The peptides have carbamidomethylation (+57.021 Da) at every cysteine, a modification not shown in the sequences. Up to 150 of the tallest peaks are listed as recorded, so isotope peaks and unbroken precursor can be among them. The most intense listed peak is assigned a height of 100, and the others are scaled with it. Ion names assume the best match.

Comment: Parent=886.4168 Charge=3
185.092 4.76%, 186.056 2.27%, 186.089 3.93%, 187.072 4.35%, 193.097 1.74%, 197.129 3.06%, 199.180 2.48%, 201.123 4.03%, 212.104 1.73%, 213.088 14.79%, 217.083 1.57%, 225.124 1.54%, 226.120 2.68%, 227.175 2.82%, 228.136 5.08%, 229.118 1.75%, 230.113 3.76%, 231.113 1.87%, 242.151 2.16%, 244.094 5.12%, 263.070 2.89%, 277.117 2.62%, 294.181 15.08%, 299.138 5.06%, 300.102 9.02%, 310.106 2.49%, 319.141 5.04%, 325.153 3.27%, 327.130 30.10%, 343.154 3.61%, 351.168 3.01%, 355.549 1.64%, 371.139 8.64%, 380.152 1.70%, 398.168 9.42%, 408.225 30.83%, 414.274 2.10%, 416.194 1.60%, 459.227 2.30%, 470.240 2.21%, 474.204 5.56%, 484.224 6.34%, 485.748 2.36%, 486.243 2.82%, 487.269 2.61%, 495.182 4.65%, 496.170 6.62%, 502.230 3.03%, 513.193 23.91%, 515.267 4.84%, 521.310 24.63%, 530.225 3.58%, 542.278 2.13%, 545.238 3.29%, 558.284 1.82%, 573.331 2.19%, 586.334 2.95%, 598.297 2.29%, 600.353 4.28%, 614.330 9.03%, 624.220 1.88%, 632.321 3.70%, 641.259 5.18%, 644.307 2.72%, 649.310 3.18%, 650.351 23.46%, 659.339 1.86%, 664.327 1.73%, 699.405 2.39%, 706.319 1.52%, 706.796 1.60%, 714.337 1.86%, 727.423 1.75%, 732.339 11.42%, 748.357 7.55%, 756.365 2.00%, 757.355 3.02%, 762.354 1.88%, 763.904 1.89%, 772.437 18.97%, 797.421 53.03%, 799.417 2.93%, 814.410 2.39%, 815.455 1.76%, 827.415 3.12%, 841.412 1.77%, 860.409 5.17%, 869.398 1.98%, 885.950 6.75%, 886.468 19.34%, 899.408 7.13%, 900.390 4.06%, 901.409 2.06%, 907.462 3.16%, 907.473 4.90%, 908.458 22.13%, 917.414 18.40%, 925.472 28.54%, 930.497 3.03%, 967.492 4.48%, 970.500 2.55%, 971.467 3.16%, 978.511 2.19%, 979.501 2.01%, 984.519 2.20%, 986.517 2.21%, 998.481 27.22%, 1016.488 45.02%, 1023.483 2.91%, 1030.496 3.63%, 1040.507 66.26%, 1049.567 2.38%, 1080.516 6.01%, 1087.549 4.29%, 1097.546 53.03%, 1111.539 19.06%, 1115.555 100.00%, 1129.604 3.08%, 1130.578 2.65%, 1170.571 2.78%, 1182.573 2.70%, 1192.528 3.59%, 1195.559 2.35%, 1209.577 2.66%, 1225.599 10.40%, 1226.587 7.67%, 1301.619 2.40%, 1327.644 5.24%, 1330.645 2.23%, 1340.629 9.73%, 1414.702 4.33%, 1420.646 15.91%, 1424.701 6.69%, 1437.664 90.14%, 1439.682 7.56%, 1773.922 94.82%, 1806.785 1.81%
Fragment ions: nothing assigned
First choice: no confident match
Neutral mass: 2656.229 Da

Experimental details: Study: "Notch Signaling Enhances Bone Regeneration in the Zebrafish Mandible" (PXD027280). The specimen is from Danio rerio. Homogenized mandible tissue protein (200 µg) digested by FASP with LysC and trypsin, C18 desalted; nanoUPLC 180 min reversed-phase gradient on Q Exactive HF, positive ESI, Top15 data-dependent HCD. Sample details: material: regenerating mandible tissue. The digesting enzyme was trypsin. The instrument used was Q Exactive HF. Multiply charged fragments may be listed at their singly charged m/z, since the data were charge-deconvoluted.